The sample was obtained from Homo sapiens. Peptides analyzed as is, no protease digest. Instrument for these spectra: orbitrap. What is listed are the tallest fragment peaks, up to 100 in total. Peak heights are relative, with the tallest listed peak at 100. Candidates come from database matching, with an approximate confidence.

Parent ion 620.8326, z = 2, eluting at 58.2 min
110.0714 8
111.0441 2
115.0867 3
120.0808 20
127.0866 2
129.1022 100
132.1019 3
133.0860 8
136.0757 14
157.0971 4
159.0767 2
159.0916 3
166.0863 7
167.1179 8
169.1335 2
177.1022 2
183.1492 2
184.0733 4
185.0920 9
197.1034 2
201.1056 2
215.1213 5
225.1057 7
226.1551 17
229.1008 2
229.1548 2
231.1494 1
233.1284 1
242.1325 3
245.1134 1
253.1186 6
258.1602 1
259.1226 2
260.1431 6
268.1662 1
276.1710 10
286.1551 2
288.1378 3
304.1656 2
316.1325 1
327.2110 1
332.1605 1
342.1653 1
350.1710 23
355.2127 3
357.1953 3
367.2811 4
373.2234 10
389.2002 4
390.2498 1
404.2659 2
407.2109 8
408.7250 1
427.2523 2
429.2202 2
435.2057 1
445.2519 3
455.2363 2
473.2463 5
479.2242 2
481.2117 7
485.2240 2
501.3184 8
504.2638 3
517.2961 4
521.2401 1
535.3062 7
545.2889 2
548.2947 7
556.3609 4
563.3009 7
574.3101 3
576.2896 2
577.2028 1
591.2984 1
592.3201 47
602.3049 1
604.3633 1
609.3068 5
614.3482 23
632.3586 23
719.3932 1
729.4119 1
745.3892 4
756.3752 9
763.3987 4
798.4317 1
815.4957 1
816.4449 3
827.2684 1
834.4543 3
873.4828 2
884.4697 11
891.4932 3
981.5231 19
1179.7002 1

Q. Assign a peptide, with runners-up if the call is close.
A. KMPKFKMPSF, 0.99

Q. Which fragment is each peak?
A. immonium F (120.0808) | y1 (166.0863) | b2-H2O (242.1325) | y2 (253.1186) | b2 (260.1431) | int. MPS (316.1325) | y3-H2O (332.1605) | y3 (350.1710) | b3 (357.1953) | int. PKF (373.2234) | int. KFK (404.2659) | int. FKM (407.2109) | y4 (481.2117) | int. PKFK (501.3184) | int. MPKF (504.2638) | int. KFKM (535.3062) | y5-H2O (591.2984) | a5 (604.3633) | y5 (609.3068) | b5-H2O (614.3482) | b5 (632.3586) | int. PKFKMP (729.4119) | y6 (756.3752) | b7-H2O (873.4828) | y7 (884.4697) | b7 (891.4932) | y8 (981.5231)

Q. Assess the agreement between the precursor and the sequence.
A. Since the calculated m/z is 620.8327, the error works out to -0.1 ppm.

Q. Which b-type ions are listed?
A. b2, b3, b5 and b7.

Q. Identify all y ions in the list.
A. y1, y2, y3, y4, y5, y6, y7 and y8.